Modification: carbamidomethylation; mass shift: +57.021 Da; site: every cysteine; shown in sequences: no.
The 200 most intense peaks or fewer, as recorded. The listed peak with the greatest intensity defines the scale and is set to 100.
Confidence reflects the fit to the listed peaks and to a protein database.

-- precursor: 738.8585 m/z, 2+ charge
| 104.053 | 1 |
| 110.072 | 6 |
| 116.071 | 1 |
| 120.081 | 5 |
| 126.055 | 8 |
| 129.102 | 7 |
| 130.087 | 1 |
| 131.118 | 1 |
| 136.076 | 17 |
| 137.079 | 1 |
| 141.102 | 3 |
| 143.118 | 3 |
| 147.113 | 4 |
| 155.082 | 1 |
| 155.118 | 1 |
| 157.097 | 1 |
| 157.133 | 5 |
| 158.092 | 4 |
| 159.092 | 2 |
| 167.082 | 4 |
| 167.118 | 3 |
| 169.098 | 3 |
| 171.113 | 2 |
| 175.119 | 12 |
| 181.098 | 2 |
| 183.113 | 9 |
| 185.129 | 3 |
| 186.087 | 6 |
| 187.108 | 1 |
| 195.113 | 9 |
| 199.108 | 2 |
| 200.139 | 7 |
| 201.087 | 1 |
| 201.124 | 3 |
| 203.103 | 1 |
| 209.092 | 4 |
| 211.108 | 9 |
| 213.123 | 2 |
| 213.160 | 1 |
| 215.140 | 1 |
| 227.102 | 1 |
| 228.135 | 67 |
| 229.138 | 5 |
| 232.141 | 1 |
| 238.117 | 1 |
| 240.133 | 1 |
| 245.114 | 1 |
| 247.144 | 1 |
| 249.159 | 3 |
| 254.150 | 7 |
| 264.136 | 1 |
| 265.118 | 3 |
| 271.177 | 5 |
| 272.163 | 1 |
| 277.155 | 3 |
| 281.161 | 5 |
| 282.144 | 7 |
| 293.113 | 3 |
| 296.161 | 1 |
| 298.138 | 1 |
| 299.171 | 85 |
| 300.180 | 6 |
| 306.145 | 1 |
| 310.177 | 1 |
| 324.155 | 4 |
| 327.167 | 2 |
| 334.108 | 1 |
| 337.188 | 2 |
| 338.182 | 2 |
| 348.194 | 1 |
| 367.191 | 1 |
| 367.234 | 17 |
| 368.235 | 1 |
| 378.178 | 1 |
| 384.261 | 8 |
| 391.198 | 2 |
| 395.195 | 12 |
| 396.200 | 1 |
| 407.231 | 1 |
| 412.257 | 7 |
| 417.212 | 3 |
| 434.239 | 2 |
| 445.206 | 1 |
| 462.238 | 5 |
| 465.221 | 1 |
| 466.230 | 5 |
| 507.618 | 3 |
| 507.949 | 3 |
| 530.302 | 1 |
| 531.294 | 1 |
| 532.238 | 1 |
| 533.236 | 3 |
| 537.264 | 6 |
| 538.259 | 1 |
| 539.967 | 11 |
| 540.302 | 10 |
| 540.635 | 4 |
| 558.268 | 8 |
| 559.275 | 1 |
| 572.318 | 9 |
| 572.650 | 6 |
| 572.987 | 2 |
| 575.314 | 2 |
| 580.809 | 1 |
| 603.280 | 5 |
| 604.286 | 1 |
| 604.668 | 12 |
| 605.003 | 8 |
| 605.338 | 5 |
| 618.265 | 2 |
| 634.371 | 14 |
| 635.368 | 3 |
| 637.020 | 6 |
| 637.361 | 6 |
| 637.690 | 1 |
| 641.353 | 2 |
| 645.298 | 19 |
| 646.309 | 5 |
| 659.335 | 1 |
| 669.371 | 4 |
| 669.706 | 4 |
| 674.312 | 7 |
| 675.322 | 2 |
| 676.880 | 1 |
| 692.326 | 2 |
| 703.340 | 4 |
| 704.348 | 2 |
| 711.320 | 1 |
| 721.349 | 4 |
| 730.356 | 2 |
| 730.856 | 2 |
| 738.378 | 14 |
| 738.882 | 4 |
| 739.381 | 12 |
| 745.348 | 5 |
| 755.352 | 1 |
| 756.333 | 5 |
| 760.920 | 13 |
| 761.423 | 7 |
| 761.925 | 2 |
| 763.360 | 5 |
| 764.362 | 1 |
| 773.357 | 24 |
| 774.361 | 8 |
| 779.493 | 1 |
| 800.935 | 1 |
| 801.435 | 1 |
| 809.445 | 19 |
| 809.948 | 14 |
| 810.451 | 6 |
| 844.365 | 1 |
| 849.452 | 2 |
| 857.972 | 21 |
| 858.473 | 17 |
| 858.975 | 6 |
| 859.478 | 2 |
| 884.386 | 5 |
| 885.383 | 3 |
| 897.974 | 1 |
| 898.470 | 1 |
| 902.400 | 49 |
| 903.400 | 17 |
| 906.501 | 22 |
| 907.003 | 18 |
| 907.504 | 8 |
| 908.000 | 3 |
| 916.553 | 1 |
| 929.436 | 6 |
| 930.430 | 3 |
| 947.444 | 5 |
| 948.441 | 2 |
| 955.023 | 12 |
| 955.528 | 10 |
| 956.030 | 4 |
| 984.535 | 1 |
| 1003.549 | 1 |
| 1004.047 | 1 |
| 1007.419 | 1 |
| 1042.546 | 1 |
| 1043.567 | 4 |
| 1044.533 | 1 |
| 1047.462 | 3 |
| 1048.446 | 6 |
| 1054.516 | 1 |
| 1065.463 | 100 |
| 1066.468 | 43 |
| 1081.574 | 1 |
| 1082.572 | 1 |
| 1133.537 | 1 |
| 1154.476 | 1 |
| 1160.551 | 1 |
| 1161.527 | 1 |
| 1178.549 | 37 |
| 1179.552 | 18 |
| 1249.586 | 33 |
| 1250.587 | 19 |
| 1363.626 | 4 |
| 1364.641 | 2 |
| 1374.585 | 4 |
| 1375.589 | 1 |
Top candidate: LNALYEQSYGYR
Match confidence: 0.99
Modified residues: none
Chemical formula: C67H97N17O21
Calculated mass: 1475.7045 Da
Bonds covered: 10 of 11
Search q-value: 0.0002
Observed mass: 1475.702 Da
Interpreted peaks:
  136.076 immonium Y
  137.079 immonium Y M+1
  157.133 internal-AL-CO
  158.092 y1-NH3
  175.119 y1
  185.129 internal-AL
  186.087 internal-NA
  200.139 a2
  211.108 b2-NH3
  228.135 b2
  229.138 b2 M+1
  249.159 internal-LY-CO
  265.118 internal-YE-CO
  271.177 a3
  277.155 internal-LY
  281.161 b3-H2O
  282.144 b3-NH3
  293.113 internal-YE
  299.171 b3
  338.182 y2
  348.194 internal-ALY
  378.178 y3-NH3
  384.261 a4
  412.257 b4
  462.238 internal-NALY
  533.236 y8++
  558.268 y4
  559.275 y4 M+1
  575.314 b5
  645.298 y5
  755.352 y6-H2O
  756.333 y6-NH3
  773.357 y6
  774.361 y6 M+1
  884.386 y7-H2O
  885.383 y7-H2O M+1
  902.400 y7
  903.400 y7 M+1
  1047.462 y8-H2O
  1048.446 y8-NH3
  1065.463 y8
  1066.468 y8 M+1
  1161.527 y9-NH3
  1178.549 y9
  1179.552 y9 M+1
  1249.586 y10
  1250.587 y10 M+1
  1363.626 y11
  1364.641 y11 M+1

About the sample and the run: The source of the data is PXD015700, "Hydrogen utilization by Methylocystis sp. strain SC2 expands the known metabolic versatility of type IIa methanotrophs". Source species: Methylocystis hydrogenophila. The protease here was trypsin. Instrument | Q Exactive.